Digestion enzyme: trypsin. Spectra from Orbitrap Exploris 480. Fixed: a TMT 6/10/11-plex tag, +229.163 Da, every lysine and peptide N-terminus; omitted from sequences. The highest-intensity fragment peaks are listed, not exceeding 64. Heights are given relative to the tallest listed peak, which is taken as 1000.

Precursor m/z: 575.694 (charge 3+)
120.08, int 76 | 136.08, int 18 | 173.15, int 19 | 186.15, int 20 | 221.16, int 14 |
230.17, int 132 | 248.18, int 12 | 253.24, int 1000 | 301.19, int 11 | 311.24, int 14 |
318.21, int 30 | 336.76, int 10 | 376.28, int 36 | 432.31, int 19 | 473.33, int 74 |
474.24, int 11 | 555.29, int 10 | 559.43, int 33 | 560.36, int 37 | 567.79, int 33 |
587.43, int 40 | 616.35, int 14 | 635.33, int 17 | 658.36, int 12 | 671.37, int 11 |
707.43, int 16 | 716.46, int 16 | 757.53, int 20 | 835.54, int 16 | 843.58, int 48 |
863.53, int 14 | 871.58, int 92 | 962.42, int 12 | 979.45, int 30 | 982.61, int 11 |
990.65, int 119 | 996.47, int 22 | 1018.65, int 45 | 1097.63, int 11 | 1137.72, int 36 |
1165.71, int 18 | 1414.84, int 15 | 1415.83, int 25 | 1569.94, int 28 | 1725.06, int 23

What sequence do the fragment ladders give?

Precursor at m/z 575.694 and 3+, hence neutral mass 1724.060 Da.

y series, C-terminal residue first, counted from water plus a proton (19.018):
y1 376.28: +357.26 = K(+229.16)
y2 473.33: +97.05 = P
y3 560.36: +87.03 = S
y4 707.43: +147.07 = F
Interval from the last y ion to the full peptide (MH+): 1017.64 = a gap, left open

b series, N-terminal end first, starting from the mass of a proton (1.007):
b1 587.43: +586.42 = K(+229.16) with the terminal +229.16
b3 757.53: +170.10 = a gap that may be A + V, or G + L/I (this step gives no order)
b4 871.58: +114.05 = N
b5 1018.65: +147.07 = F
b6 1165.71: +147.06 = F
Taking water and the last b ion from MH+ leaves 541.35 = a gap, left open

So far the sequence reads K<170.10>NFFSPK, with masses in place of the unread parts.

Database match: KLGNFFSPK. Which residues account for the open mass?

170.10: LG, 170.106 by calculation
Its calculated mass is 1724.059 Da, and the precursor gives 1724.060.

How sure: 99%
What each peak is:
120.08: F immonium
230.17: whole tag
376.28: y1
473.33: y2
559.43: a1
560.36: y3
587.43: b1
707.43: y4
757.53: b3
843.58: a4
871.58: b4
990.65: a5
1018.65: b5
1137.72: a6
1165.71: b6
1725.06: p